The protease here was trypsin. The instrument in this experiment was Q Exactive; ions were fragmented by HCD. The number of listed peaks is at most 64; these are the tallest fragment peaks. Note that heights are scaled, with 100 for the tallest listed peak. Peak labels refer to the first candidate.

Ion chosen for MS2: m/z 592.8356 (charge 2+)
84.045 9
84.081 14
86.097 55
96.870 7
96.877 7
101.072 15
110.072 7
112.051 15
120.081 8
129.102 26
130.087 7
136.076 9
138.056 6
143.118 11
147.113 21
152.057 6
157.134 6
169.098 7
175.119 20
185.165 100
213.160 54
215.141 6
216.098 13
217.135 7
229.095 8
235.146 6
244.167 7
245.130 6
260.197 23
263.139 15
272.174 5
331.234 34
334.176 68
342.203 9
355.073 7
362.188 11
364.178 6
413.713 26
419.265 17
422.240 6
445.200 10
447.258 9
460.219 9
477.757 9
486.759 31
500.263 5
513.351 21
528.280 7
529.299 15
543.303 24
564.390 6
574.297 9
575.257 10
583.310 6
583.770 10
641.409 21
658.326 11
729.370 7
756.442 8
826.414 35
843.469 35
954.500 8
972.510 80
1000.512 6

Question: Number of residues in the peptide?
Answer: 10 residues long.

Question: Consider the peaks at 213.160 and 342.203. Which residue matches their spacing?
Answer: They sit 129.043 apart, and that matches glutamate (E) (residue mass 129.043).

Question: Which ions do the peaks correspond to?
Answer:
- 147.113: y1
- 513.351: y4
- 641.409: y5
- 756.442: y6
- 843.469: y7
- 422.240: y7²⁺
- 972.510: y8
- 486.759: y8²⁺
- 543.303: y9²⁺
- 213.160: b2
- 342.203: b3
- 129.102: y1-H2O
- 130.087: y1-NH3
- 954.500: y8-H2O
- 477.757: y8-H2O²⁺
- 185.165: a2
- 84.045: immonium E-H2O
- 84.081: immonium K-NH3
- 86.097: immonium L/I
- 101.072: immonium Q

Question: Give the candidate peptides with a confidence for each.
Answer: VIESDQPLRK, 99%

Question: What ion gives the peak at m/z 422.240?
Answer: Identity of m/z 422.240: y7²⁺ - the last 7 residues (SDQPLRK), charge 2+.

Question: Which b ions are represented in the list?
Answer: b2 and b3.

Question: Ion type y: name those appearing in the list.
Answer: y1, y4, y5, y6, y7, y8 and y9.

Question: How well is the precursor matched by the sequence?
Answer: The m/z should be 592.8353 in theory, so the error is +0.5 ppm.